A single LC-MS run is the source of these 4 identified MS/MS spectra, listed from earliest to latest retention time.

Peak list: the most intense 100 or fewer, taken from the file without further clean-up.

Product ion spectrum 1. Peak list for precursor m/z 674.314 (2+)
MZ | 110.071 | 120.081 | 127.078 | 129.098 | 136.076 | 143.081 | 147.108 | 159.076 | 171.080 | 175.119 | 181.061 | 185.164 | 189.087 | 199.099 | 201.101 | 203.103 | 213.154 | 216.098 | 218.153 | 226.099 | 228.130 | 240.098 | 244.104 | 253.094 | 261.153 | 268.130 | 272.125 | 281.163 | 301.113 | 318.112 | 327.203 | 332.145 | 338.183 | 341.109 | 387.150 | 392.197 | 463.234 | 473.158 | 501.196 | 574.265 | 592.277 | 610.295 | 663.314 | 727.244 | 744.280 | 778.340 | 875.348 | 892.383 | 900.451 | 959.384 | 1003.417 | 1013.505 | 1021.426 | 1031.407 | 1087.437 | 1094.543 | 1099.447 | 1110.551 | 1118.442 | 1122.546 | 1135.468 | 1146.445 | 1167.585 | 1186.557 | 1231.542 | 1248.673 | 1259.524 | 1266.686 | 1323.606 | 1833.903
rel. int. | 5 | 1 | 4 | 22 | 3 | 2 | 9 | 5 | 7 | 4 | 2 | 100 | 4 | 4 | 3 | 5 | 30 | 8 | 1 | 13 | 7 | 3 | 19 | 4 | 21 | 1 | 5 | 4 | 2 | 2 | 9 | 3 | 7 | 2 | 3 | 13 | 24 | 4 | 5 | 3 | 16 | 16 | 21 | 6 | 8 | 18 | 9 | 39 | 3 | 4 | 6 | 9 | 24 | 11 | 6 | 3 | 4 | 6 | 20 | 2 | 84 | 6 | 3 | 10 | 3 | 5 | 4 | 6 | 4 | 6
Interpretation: VINENDAEAMNK (confidence 99%)
Ions assigned: 185.16 a2; 261.15 y2; 272.13 internal-AEA; 301.11 internal-NDA; 327.20 b3; 387.15 internal-DAEA; 392.20 y3; 463.23 y4; 574.27 y5-H2O; 592.28 y5; 663.31 y6; 778.34 y7; 892.38 y8; 1003.42 y9-H2O; 1021.43 y9; 1118.44 y10-NH3; 1135.47 y10

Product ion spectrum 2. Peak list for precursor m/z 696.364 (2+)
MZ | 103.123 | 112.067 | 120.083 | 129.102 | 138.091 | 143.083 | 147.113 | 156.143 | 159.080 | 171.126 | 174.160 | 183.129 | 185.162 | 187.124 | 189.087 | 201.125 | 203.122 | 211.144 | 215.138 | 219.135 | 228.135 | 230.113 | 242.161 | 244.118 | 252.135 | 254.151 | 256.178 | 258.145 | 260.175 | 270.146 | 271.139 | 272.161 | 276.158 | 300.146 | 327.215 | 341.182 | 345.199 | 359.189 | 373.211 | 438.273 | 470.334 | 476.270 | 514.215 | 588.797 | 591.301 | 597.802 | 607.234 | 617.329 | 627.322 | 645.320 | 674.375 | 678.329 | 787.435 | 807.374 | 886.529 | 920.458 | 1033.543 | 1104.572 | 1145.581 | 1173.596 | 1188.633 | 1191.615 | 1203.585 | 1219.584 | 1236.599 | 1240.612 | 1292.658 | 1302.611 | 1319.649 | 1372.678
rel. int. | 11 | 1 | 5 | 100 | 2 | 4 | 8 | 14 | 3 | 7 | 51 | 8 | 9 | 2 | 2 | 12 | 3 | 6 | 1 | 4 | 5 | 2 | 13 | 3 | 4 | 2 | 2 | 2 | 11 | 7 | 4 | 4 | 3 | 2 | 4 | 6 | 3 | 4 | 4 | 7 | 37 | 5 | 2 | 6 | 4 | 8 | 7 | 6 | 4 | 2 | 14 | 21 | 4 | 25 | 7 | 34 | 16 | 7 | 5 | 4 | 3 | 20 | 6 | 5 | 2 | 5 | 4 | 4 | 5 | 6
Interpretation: VTSALLESDSIEK (confidence 99%)
Ions assigned: 129.10 y1-H2O; 147.11 y1; 201.13 b2; 254.15 internal-SAL-H2O; 258.15 y2-H2O; 270.15 b3-H2O; 272.16 internal-SAL; 276.16 y2; 341.18 b4-H2O; 359.19 b4; 373.21 internal-TSAL; 476.27 y4; 591.30 y5; 678.33 y6; 807.37 y7; 920.46 y8; 1033.54 y9; 1104.57 y10; 1173.60 y11-H2O; 1191.62 y11; 1292.66 y12

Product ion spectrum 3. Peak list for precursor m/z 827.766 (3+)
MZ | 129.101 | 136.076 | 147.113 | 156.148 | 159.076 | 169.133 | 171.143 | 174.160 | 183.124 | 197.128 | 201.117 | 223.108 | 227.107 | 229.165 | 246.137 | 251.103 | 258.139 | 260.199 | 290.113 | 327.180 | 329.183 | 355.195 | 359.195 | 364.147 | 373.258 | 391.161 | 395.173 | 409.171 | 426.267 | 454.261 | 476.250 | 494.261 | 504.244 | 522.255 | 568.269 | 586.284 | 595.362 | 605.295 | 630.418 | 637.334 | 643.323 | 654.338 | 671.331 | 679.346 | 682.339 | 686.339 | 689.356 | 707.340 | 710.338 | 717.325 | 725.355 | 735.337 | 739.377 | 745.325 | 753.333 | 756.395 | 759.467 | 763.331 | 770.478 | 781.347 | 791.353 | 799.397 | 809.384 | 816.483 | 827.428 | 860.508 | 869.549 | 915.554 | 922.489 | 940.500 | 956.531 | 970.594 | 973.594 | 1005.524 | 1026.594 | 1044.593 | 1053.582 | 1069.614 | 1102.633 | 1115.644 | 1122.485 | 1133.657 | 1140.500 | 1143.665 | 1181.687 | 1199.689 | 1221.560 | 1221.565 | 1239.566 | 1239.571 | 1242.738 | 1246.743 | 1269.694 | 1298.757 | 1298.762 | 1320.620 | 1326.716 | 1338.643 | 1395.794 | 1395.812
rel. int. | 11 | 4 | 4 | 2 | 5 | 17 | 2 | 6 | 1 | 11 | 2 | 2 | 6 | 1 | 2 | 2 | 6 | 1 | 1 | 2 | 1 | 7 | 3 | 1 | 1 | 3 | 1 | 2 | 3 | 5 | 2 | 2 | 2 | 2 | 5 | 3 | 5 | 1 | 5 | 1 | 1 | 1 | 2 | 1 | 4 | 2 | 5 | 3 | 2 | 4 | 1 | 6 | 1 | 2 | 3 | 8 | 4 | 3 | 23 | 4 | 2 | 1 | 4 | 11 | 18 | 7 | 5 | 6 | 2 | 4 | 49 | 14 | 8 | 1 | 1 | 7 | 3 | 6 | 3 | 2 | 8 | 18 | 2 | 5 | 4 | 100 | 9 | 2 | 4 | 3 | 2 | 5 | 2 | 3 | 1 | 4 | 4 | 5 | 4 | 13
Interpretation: EPM[Oxidation]VLGHESSGVVVEVGEAVTLVK (confidence 99%)
Ions assigned: 129.10 y1-H2O; 147.11 y1; 227.11 b2; 568.27 b5-H2O; 586.28 b5; 630.42 y6; 643.32 b6; 710.34 b14-H2O++; 759.47 y7; 816.48 y8; 915.55 y9; 1026.59 y10-H2O; 1044.59 y10; 1122.49 b11-H2O; 1140.50 b11; 1143.67 y11; 1221.56 b12-H2O; 1239.57 b12; 1242.74 y12; 1320.62 b13-H2O; 1338.64 b13
Probably co-isolated: TGVPVPELTEGTVLIK (2+, m/z 826.98): 159.08 b2; 260.20 y2; 860.51 y8; 973.59 y9; 1102.63 y10; 1199.69 y11; 1298.76 y12; 1395.81 y13

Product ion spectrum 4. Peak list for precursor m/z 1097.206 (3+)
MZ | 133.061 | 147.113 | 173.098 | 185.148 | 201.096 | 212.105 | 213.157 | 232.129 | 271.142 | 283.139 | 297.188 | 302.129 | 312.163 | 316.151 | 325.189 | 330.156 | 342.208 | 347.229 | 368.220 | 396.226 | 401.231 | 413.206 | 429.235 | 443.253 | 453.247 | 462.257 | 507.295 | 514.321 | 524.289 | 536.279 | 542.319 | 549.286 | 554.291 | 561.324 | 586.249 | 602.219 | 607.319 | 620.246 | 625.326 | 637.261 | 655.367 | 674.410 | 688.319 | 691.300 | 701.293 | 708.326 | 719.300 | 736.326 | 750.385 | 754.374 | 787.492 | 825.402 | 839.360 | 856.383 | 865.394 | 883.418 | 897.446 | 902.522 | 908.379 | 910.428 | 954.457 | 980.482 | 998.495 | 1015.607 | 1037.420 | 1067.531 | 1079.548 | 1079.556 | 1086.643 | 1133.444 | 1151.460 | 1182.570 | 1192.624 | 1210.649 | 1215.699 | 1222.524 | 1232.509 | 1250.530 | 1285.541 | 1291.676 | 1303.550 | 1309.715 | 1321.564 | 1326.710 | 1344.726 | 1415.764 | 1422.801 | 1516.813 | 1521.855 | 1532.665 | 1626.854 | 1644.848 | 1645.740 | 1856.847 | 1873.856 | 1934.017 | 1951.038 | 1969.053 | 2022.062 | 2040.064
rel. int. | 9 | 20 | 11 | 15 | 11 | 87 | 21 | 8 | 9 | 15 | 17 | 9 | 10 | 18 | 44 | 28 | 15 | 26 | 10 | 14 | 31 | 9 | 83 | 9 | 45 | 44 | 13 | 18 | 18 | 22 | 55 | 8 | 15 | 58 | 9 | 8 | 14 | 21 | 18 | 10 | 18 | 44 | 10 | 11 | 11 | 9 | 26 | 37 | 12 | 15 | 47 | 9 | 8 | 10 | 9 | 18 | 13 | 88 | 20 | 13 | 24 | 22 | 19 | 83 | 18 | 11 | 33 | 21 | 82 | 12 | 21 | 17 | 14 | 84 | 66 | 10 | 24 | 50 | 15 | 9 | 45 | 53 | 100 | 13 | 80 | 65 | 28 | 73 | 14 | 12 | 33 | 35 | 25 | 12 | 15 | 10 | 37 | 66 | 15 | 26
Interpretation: YGSSAGNVGDEGGVAPNIQTAEEALDLIVDSIK (confidence 99%)
Ions assigned: 147.11 y1; 212.11 internal-PN; 271.14 internal-GNV; 283.14 internal-APN; 316.15 internal-DSI; 325.19 internal-PNI; 347.23 y3; 396.23 internal-APNI; 443.25 y8-NH3++; 453.25 internal-PNIQ; 462.26 y4; 554.29 internal-PNIQT; 561.32 y5; 637.26 b7; 674.41 y6; 719.30 b8-NH3; 736.33 b8; 787.49 y7; 902.52 y8; 908.38 b10; 1015.61 y9; 1037.42 b11; 1086.64 y10; 1133.44 b13-H2O; 1151.46 b13; 1232.51 b14-H2O; 1250.53 b14; 1303.55 b15-H2O; 1321.56 b15; 1326.71 y12-H2O; 1344.73 y12; 1415.76 y13; 1516.81 y14; 1532.67 b17; 1626.85 y15-H2O; 1645.74 b18; 1856.85 b20-H2O; 1951.04 y18-H2O; 1969.05 y18; 2022.06 y19-H2O

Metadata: The proteins were cleaved with trypsin.